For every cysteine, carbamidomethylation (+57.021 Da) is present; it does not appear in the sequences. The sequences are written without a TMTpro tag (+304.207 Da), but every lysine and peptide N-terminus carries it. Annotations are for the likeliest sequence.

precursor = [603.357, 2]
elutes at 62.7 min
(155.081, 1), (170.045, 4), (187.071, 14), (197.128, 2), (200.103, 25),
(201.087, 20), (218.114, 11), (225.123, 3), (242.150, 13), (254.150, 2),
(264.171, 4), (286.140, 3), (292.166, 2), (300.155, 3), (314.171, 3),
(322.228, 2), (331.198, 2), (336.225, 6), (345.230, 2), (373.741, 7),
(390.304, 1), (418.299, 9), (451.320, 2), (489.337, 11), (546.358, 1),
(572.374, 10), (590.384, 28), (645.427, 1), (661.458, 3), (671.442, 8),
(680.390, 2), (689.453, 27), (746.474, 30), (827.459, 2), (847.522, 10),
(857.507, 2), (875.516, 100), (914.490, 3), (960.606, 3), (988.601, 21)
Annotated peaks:
218.114 → y2 +QA
331.198 → y3 +L
418.299 → b1 +L
489.337 → b2 +A
590.384 → b3 +T
689.453 → b4 +V
746.474 → b5 +G
875.516 → b6 +E
988.601 → b7 +L
200.103 → y2-H2O
201.087 → y2-NH3
314.171 → y3-NH3
572.374 → b3-H2O
671.442 → b4-H2O
857.507 → b6-H2O
390.304 → a1
661.458 → a4
847.522 → a6
960.606 → a7
187.071 → internal GE
242.150 → internal LQ
286.140 → internal VGE
300.155 → internal GEL
Peptide: LATVGELQA - 0.99
Mods: only the fixed ones
Theoretical neutral mass: 1204.6988 Da
Matched intensity: 88%
Backbone bonds with an ion: 7 of 8
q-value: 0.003
From protein: Versican core protein (Vcan, Q62059)
Location: 277-285
Species: Mus musculus
Measured neutral mass: 1204.699 Da

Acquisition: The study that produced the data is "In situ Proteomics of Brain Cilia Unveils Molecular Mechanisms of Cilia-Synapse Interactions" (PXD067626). Sample from Mus musculus. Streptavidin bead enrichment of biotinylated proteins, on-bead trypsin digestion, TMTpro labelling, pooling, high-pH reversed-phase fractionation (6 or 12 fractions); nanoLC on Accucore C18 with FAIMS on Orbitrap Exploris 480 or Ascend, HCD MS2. Sample conditions: extract: streptavidin-enriched biotinylated proteins; fraction: fraction 5. The digestion used trypsin. MS2 fragmentation method: HCD.